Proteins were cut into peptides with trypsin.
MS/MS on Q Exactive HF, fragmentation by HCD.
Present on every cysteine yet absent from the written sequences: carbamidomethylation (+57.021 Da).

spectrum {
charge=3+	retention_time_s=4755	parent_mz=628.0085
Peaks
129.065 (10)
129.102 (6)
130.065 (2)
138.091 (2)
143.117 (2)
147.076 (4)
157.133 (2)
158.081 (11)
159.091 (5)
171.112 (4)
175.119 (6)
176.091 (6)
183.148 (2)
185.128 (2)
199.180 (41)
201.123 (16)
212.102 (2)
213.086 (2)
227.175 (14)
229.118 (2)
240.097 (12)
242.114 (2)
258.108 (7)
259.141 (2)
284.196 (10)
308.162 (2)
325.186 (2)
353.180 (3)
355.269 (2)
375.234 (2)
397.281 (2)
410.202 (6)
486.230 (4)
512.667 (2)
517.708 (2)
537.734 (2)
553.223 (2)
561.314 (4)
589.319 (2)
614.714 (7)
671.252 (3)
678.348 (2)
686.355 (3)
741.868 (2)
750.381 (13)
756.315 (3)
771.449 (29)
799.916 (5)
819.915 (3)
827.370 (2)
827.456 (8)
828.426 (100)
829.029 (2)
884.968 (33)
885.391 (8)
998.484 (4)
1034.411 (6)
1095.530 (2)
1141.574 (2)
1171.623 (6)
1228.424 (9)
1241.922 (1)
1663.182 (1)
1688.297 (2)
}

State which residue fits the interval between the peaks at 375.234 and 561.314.
With a residue mass of 186.079, tryptophan (W) matches the gap of 186.080.

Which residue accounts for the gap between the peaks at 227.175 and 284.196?
With a residue mass of 57.021, glycine (G) matches the gap of 57.021.

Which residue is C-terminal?
Arginine, symbol R.

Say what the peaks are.
175.119 y1, 375.234 y3, 561.314 y4, 771.449 y6, 686.355 y11^2, 750.381 y12^2, 799.916 y13^2, 828.426 y14^2, 884.968 y15^2, 227.175 b2, 284.196 b3, 259.141 y2-17, 741.868 y12-17^2, 819.915 y14-17^2, 199.180 a2, 143.117 internal LG-28, 171.112 internal LG, 201.123 internal VT, 213.086 internal DP, 486.230 internal DVRD, 159.091 W immonium

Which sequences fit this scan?
ILGVQDVRDDPLWVTR - 99%

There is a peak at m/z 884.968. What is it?
What appears at m/z 884.968 is y15^2, namely the last 15 residues (LGVQDVRDDPLWVTR), charge 2+.

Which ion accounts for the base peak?
The annotation at m/z 828.426 is y14^2, which stands for the last 14 residues (GVQDVRDDPLWVTR), charge 2+.